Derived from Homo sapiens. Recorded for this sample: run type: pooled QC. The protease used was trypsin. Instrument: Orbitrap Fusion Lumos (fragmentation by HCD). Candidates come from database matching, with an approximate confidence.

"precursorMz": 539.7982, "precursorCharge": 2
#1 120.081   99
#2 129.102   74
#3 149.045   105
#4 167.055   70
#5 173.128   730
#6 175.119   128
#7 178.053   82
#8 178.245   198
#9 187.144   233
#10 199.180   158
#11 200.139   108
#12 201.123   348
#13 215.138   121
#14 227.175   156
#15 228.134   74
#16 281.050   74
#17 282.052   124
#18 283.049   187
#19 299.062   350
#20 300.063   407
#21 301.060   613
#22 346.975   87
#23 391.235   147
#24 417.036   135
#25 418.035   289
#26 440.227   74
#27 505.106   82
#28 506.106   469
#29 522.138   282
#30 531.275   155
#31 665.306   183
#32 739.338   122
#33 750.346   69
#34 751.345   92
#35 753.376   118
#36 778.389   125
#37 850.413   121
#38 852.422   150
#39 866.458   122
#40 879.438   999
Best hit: not identified